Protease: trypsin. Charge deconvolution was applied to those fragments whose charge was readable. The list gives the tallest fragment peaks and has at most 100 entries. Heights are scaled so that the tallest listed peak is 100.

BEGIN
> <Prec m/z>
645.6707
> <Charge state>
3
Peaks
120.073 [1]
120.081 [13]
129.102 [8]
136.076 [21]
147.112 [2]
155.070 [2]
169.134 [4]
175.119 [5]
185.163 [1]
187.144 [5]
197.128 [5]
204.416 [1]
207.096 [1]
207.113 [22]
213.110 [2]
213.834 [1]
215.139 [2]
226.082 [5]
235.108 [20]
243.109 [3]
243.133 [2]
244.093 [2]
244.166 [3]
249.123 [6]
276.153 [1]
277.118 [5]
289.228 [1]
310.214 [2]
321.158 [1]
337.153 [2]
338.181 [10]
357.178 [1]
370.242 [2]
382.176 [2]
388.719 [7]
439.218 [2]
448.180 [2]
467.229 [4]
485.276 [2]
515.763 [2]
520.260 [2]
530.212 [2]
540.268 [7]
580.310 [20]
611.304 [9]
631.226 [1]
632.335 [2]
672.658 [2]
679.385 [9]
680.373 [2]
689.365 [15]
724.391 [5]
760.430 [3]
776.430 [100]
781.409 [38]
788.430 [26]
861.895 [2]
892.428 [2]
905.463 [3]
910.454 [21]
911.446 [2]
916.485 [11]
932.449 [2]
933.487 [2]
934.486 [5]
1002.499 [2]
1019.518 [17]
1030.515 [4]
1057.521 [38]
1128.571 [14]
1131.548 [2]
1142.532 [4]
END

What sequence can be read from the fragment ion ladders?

Since the precursor at m/z 645.6707 has charge 3+, its neutral mass is 1933.990 Da.

y series, reading in from the C-terminus, initial value water plus a proton (19.018):
y1 175.119: +156.101 = R
y2 338.181: +163.062 = Y
y3 467.229: +129.048 = E
y4 580.310: +113.081 = L/I
y5 679.385: +99.075 = V
y6 776.430: +97.045 = P
y7 905.463: +129.033 = E
y8 1019.518: +114.055 = N
The last y ion falls 915.48 short of MH+, which corresponds to a stretch that the mass alone does not identify

b ladder (N-terminus first), start = proton (1.007):
b(n) 370.242: +369.235 = a stretch that the mass alone does not identify
b(n) 485.276: +115.034 = D
b(n) 632.335: +147.059 = F
b(n) 689.365: +57.030 = G
b(n) 788.430: +99.065 = V
b(n) 916.485: +128.055 = Q
b(n) 1030.515: +114.030 = N

These singly charged ions give only part of the sequence: [369.235]DFGVQNEPVLEYR. L is written for L/I.

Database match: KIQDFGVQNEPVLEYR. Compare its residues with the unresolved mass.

369.235 Da is KIQ, whose residues add up to 369.238.
Calculated mass 1933.990 Da; observed 1933.990 Da.

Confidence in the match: firm, 99%
Matched peaks:
175.119 y1 +R
338.181 y2 +Y
467.229 y3 +E
580.310 y4 +L
679.385 y5 +V
776.430 y6 +P
388.719 y6²⁺
905.463 y7 +E
1019.518 y8 +N
370.242 b3 +KIQ
485.276 b4 +D
632.335 b5 +F
689.365 b6 +G
788.430 b7 +V
916.485 b8 +Q
1030.515 b9 +N
515.763 b9²⁺
321.158 y2-NH3
1002.499 y8-NH3
1142.532 b10-NH3
760.430 a7
169.134 PV-CO internal
197.128 PV internal
215.139 LE-CO internal
243.109 QN internal
243.133 LE internal
244.093 QD internal
310.214 PVL internal
357.178 IQD internal
448.180 QDFG internal
120.081 F immonium
136.076 Y immonium